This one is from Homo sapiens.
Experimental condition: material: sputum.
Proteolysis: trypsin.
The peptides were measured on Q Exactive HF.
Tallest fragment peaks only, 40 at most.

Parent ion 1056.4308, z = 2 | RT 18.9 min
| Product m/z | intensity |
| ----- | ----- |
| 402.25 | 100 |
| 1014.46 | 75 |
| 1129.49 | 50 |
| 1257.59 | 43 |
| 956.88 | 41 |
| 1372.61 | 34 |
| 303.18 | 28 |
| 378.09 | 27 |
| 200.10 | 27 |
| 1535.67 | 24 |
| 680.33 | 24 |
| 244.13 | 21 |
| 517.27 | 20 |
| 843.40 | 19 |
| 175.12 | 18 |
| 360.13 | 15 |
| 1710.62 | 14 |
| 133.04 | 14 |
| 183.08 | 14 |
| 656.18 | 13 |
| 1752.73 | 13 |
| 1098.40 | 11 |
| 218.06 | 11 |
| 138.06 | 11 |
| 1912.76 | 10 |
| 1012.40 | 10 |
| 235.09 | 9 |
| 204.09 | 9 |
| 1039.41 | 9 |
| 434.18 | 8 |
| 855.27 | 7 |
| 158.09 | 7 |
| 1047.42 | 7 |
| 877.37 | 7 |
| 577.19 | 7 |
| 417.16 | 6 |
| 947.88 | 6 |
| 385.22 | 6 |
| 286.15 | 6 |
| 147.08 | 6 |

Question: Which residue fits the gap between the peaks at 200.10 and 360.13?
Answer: The distance between the peaks is 160.03, which fits the residue mass of cysteine (C) with carbamidomethylation, 160.03.

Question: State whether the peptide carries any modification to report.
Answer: Yep: carbamidomethylation on C3 and carbamidomethylation on C5.

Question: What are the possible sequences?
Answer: AQC[+57.0215]GC[+57.0215]YDKDGNYYDVGAR
Certainty: confident

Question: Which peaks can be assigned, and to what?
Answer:
- immonium C(cam), 133.04
- y1-NH3, 158.09
- y1, 175.12
- b2-NH3, 183.08
- b2, 200.10
- int(C[+57.0215]G), 218.06
- int(DK), 244.13
- y3-NH3, 286.15
- y3, 303.18
- b3, 360.13
- int(C[+57.0215]GC[+57.0215]), 378.09
- y4-NH3, 385.22
- y4, 402.25
- b4, 417.16
- y5, 517.27
- b5, 577.19
- y6, 680.33
- y7, 843.40
- b7, 855.27
- y16-H2O 2+, 947.88
- y16 2+, 956.88
- y17-NH3 2+, 1012.40
- y9, 1014.46
- p-H2O 2+, 1047.42
- b9, 1098.40
- y10, 1129.49
- y11, 1257.59
- y12, 1372.61
- y13, 1535.67
- b14, 1710.62
- y15, 1752.73
- y16, 1912.76

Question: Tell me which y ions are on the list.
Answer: y1, y3, y4, y5, y6, y7, y9, y10, y11, y12, y13, y15 and y16.

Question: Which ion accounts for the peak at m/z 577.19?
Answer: You are looking at b5 at m/z 577.19, which corresponds to the first 5 residues (AQCGC), charge 1+.